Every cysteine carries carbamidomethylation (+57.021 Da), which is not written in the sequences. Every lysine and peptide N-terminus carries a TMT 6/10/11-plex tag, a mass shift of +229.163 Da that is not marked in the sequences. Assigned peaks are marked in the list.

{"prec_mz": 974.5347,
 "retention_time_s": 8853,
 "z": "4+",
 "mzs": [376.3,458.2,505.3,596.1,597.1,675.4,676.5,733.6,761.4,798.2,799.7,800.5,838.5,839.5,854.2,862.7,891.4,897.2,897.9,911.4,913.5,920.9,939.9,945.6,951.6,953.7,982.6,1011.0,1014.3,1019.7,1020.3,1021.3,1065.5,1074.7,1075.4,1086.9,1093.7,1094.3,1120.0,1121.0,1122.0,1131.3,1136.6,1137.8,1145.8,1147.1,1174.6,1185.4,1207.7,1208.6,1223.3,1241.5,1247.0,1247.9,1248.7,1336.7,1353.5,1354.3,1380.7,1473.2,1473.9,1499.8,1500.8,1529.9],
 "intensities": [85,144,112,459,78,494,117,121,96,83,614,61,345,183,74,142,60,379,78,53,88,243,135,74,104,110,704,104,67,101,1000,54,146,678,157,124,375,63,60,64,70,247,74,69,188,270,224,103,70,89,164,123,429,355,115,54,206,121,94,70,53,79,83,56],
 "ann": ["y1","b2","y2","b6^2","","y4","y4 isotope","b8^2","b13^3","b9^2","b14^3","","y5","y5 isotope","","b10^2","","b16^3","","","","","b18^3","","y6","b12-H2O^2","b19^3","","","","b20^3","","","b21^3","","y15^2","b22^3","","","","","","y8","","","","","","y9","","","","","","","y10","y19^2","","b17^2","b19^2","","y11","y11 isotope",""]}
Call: LDIFKDFQEETVKDYEAGQLYGLEK
Chance of being right: 99%
Modified residues: only the fixed ones | Monoisotopic mass: 3894.1114 Da | Intensity explained: 63% | Bonds covered: 17 of 24 | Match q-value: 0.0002 | Species: Homo sapiens | Observed mass: 3894.110 Da | Order not shown by the fragments: L1-D2, I3-D6, F7-Q8, T11-K13

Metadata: Taxonomy: Homo sapiens. Sample conditions: fraction: 17. Proteins were cut into peptides with trypsin. Instrument: Orbitrap Fusion Lumos (fragmentation by CID). Expect fragment mass errors of up to 0.5 m/z.